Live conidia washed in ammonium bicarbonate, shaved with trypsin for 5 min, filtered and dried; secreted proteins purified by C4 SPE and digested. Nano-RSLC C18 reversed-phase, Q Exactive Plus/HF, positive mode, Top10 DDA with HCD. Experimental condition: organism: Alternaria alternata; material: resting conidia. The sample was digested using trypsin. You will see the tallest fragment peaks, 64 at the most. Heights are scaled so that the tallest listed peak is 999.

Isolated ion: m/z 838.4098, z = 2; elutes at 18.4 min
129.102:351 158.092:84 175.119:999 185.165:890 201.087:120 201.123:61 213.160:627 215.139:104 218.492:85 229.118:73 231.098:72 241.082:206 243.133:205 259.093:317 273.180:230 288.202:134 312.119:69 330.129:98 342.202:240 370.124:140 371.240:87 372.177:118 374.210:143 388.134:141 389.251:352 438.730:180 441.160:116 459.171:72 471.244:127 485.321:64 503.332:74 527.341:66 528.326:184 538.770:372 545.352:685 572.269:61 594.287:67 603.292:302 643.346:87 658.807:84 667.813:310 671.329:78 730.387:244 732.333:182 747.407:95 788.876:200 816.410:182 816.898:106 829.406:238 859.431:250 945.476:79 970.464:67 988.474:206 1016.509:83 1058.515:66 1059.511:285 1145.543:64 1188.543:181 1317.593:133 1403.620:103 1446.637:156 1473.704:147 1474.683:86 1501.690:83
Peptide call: VLEEEAEESDRTIR 0.99
Modified residues: none | Theoretical neutral mass: 1674.8061 Da | Neutral mass: 1674.805 Da | Termini: one end was not made by the enzyme
Identified fragments: y1 (175.12), a2 (185.17), y4 (545.35), b2 (213.16), y9(2+) (538.77), y3 (389.25), internal-EE (259.09), y11(2+) (667.81), y10(2+) (603.29), y9-17 (1059.51), y7-17 (859.43), y6-17 (730.39), b3 (342.20), parent-18(2+) (829.41), internal-EE-18 (241.08), y8-17 (988.47), internal-LE (243.13), y13(2+) (788.88), y4-17 (528.33), y12(2+) (732.33), y10-17 (1188.54), y7(2+) (438.73), y12-17 (1446.64), a13 (1473.70), internal-EEE (388.13), internal-EEE-18 (370.12), y2 (288.20), y11-17 (1317.59), b4 (471.24), internal-EA (201.09), internal-LEE (372.18), internal-TI (215.14), internal-EEA (330.13), y6 (747.41), y3-18 (371.24), y5-17 (643.35), y11-18(2+) (658.81), y1-17 (158.09), b13 (1501.69), b6 (671.33), internal-EEEA (459.17), internal-EE-28 (231.10), internal-EEA-18 (312.12), y10-18(2+) (594.29), y4-18 (527.34), y9-18 (1058.52)